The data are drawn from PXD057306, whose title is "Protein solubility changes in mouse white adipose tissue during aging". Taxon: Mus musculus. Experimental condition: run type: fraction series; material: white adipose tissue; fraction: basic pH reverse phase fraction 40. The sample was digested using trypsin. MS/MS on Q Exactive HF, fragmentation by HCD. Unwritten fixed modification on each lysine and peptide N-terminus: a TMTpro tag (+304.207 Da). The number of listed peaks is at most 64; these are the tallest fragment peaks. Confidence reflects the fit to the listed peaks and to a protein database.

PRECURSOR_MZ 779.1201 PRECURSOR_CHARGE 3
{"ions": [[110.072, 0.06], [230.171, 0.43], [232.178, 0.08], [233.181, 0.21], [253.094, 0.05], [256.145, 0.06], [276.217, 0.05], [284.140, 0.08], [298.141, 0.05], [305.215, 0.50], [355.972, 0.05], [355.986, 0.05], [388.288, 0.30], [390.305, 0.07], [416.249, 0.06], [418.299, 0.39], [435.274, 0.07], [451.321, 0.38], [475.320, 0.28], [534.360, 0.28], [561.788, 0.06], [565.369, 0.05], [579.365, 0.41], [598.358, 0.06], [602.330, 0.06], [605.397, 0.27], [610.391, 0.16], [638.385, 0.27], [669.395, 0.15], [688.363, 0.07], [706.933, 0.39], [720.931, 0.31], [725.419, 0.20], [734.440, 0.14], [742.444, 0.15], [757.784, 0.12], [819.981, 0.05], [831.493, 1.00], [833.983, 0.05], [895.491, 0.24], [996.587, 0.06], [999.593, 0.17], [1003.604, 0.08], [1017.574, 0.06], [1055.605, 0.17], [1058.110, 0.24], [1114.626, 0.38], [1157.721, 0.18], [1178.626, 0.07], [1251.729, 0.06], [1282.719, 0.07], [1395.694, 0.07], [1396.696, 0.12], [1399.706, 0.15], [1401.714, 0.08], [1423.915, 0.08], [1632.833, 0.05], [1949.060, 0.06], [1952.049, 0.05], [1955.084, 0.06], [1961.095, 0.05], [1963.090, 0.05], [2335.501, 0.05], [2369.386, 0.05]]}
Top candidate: LGYSKPWPEAM(+15.99)K
Match probability: 0.99
Next best: none found
Modified residues: oxidation on M11; Formula: C90[13C]21H174N18[15N]6O27S; Calculated mass: 2334.3228 Da; Error: +6.7 ppm; Matched intensity: 59%; Cleavages seen: 9 of 11; Taxon: Mus musculus; Precursor neutral mass: 2334.338 Da; Residues the ladder does not order: P6-W7, P8-E9
Fragment matches:
PEA internal 298.141
whole tag 305.215
a1 390.305
b1 418.299
y1 451.321
b2 475.320
y2-CH4SO 534.360
b5++ 579.365
y2 598.358
y3-CH4SO 605.397
a3 610.391
b3 638.385
y3 669.395
b7++ 720.931
b4 725.419
y4-CH4SO 734.440
precursor-CH4SO+++ 757.784
y5-CH4SO 831.493
b9++ 833.983
y5 895.491
y6-CH4SO 1017.574
y7-CH4SO 1114.626
b5 1157.721
y7 1178.626